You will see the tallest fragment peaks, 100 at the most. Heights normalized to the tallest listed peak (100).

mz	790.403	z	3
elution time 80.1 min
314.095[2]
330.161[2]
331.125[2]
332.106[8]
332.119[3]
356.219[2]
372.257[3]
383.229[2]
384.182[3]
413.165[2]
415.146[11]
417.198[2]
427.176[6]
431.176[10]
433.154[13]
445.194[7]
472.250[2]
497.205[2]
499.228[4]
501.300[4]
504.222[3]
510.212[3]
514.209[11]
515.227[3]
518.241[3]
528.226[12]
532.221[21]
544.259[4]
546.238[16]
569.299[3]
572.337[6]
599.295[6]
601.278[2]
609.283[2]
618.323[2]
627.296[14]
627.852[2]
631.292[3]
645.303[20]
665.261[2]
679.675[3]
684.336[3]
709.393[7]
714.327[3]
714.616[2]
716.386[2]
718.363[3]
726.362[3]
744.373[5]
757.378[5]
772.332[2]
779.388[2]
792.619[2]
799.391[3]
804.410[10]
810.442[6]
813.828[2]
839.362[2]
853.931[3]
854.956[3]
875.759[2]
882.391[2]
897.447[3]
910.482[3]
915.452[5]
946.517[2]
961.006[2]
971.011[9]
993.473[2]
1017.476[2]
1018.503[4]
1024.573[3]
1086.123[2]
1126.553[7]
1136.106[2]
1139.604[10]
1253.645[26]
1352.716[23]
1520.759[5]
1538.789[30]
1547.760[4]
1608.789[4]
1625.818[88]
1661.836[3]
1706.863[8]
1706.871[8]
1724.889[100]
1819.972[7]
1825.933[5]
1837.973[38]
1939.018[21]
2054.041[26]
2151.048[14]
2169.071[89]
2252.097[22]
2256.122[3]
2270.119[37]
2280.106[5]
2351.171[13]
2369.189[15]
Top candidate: VTDDTIVSWVNDTLTHAEKPK
Probability: 99%
Runners-up: -
Mods: none
Formula: C104H165N27O36
Theoretical neutral mass: 2368.1911 Da
Protein match: Lymphocyte cytosolic protein 1 (L-plastin) (lcp1, A0A8D0D664)
Measured neutral mass: 2368.187 Da
Peak identities:
y3: 372.257
y4: 501.300
y5: 572.337
y6: 709.393
y7: 810.442
y9: 1024.573
y10: 1139.604
y11: 1253.645
y12: 1352.716
y13: 1538.789
y14: 1625.818
y15: 1724.889
y16: 1837.973
y17: 1939.018
y18: 2054.041
y19: 2169.071
y20: 2270.119
y20^3: 757.378
b4: 431.176
b5: 532.221
b6: 645.303
b7: 744.373
b9: 1017.476
y11-H2O^2: 618.323
y14-NH3: 1608.789
y14-H2O^2: 804.410
y15-H2O: 1706.871
y16-H2O: 1819.972
y16-H2O^2: 910.482
y17-H2O^2: 961.006
y19-H2O: 2151.048
y20-H2O: 2252.097
y20-H2O^2: 1126.553
b4-H2O: 413.165
b5-H2O: 514.209
b6-H2O: 627.296
b7-H2O: 726.362
prec: 2369.189
internal TDD-H2O: 314.095
internal DTI: 330.161
internal NDT: 331.125
internal TDD: 332.106
internal TDDT: 433.154
internal DDTI: 445.194
internal VSWV: 472.250

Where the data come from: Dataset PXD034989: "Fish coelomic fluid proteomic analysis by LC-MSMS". The protease used was trypsin. The data come from timsTOF Pro.